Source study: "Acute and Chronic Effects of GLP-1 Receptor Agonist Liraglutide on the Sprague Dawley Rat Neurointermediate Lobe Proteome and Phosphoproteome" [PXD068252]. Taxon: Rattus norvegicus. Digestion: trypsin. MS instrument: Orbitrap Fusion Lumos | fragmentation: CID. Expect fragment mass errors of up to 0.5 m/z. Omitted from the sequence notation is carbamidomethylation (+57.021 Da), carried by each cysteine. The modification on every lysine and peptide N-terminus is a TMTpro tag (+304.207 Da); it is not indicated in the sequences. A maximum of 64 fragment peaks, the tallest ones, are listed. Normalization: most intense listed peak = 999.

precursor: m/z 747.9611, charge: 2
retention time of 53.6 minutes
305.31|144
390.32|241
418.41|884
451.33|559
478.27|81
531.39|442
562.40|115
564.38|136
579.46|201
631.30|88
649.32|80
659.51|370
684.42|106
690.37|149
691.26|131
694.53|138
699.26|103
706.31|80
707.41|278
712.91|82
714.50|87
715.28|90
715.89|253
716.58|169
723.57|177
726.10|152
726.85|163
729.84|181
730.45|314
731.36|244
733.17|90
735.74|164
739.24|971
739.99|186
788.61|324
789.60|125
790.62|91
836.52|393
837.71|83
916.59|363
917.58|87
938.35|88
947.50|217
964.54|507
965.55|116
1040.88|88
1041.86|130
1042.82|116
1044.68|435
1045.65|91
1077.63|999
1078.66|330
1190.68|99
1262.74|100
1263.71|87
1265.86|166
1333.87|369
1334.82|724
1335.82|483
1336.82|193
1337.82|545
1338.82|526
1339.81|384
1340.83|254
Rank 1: IIQEQQK 99%
Modified residues: only the fixed ones; Molecular formula: C54[13C]14H117N13[15N]4O19; Precursor error: +0.9 ppm; Matched intensity: 49%; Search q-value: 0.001; Source protein: Synaptotagmin-like protein 4 (Sytl4, Q8VHQ7); Residues: 171-177; Organism: Rattus norvegicus
Identified fragments: 451.33 y1, 579.46 y2, 707.41 y3, 836.52 y4, 964.54 y5, 1077.63 y6, 418.41 b1, 531.39 b2, 659.51 b3, 788.61 b4, 916.59 b5, 1044.68 b6, 562.40 y2-17, 390.32 a1, 739.24 prec-18^2, 789.60 b4 M+1, 837.71 y4 M+1, 917.58 b5 M+1, 965.55 y5 M+1, 1045.65 b6 M+1, 1078.66 y6 M+1